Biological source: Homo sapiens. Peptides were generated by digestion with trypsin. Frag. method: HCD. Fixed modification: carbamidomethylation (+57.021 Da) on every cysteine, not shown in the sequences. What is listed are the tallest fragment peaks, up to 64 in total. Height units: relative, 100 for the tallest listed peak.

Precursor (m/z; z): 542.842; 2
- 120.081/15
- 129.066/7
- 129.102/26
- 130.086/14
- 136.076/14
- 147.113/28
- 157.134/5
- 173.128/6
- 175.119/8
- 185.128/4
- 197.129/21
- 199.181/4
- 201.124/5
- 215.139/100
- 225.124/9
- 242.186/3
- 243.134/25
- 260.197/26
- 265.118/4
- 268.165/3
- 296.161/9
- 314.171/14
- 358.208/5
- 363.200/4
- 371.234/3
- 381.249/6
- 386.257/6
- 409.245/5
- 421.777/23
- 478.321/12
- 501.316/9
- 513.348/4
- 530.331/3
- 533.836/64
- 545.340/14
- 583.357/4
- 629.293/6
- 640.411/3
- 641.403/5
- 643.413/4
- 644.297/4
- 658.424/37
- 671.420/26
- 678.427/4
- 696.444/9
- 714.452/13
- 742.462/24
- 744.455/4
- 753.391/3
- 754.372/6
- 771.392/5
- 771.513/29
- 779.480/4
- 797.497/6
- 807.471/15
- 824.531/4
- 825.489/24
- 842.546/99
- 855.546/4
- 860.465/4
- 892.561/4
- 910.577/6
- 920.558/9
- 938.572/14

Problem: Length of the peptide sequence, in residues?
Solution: Its length is 9 residues.

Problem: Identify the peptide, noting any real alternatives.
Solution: EIALLRELK (secure)

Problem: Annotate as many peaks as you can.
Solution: a_2 at 215.139, y_7 at 842.546, parent-18^2+ at 533.836, y_5 at 658.424, y_6 at 771.513, y_1 at 147.113, y_2 at 260.197, y_1-18 at 129.102, b_2 at 243.134, b_7 at 825.489, y_7^2+ at 421.777, b_7-18 at 807.471, b_8 at 938.572, y_1-17 at 130.086, y_4 at 545.340, b_3 at 314.171, y_8^2+ at 478.321, b_2-18 at 225.124, b_8-18 at 920.558, b_3-18 at 296.161, b_6 at 696.444, y_6^2+ at 386.257, a_8 at 910.577, int. IA-28 at 157.134, b_4-18 at 409.245, y_5-17 at 641.403, int. IA at 185.128, y_7-18 at 824.531, b_6-18 at 678.427, y_3-18 at 371.234, y_2-18 at 242.186, y_5-18 at 640.411

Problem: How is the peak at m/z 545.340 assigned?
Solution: Assignment for m/z 545.340: y_4, i.e. the last 4 residues (RELK), charge 1+.

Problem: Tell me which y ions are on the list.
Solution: y1, y2, y4, y5, y6, y7 and y8.

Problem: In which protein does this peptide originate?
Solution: Cyclin-dependent kinase 8 (CDK8, P49336), residues 66 to 74 (not unique: other genes encoding it, 1).

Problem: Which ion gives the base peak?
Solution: The m/z 215.139 peak is a_2, meaning the first 2 residues (EI), charge 1+, minus CO.